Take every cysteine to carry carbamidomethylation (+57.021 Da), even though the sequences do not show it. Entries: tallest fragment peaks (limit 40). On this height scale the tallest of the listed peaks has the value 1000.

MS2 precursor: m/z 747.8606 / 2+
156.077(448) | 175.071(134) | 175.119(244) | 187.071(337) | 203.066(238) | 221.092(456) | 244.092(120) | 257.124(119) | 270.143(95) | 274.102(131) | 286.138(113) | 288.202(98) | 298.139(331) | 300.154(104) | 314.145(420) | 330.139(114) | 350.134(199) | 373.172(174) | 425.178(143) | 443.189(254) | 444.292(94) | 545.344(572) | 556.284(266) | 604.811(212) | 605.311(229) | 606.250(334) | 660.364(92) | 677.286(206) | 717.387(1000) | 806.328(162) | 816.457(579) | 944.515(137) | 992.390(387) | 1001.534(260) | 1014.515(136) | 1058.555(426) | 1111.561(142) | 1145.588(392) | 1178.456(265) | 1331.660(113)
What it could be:
  YGESGGQVGDTGVIR 99%
Modifications: none | Calculated monoisotopic mass: 1493.7110 Da | Bonds covered: 13 of 14 | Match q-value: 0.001 | Protein match: Alanine--tRNA ligase (alaS, Q5LRU1) | Protein's organism: Ruegeria pomeroyi | Cleavage: one end was not made by the enzyme | Order not fixed by the main ion series: G12-V13
Peak labels: {"y1": 175.119, "GE internal": 187.071, "b2": 221.092, "GES internal": 274.102, "y2": 288.202, "SGGQ internal": 330.139, "b3": 350.134, "VGDT internal": 373.172, "y4": 444.292, "y5": 545.344, "y6": 660.364, "y7": 717.387, "y8": 816.457, "y9": 944.515, "y10": 1001.534, "y11": 1058.555, "y12": 1145.588, "y14": 1331.660}

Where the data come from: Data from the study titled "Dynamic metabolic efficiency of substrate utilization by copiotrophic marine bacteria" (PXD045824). Organisms in this study: Alteromonas macleodii and Ruegeria pomeroyi DSS-3. Recorded for this sample: strain: DSS-3; material: cells; medium: acetate. The sample was digested using trypsin. The peptides were measured on Orbitrap Fusion.